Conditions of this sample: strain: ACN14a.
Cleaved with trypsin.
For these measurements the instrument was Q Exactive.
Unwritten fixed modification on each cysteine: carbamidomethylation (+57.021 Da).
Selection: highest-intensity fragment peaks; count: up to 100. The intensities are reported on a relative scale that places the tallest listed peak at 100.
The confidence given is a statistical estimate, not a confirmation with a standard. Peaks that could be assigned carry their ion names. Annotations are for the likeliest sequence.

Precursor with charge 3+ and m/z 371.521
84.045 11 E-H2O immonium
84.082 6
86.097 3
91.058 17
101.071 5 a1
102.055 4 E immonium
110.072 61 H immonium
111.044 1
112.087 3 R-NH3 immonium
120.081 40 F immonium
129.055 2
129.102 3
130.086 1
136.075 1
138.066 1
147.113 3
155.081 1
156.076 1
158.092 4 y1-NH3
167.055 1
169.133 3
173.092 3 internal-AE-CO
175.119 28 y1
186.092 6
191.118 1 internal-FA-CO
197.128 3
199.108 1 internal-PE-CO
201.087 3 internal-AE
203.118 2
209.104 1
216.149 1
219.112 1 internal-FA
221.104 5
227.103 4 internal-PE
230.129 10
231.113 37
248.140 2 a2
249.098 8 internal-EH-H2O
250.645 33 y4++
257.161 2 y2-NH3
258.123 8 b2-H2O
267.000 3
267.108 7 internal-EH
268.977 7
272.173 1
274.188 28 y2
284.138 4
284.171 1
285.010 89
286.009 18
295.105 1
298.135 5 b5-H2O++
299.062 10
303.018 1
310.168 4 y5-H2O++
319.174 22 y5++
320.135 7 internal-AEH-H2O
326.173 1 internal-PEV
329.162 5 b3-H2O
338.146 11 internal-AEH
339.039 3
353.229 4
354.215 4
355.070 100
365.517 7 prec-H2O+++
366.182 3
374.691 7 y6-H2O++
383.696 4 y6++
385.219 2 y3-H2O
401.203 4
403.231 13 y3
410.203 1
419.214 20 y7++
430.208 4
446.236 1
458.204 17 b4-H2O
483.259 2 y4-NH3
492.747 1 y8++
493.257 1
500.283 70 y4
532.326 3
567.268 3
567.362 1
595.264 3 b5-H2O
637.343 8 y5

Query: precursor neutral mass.
M = (m/z − 1.00728) × 3 = 1111.541 Da.

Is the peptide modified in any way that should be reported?
None to report.

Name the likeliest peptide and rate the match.
1. QFAEHPEVR	99%

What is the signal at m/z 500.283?
m/z: 500.283 | Ion: y4 | Description: the last 4 residues (PEVR), charge 1+

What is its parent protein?
Beta-ketoadipyl CoA thiolase with thiolase-like domain (FRAAL2097, Q0RNY9), residues 356 to 364.

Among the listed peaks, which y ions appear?
y1, y2, y3, y4, y5, y6, y7 and y8.

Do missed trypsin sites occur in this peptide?
There are none.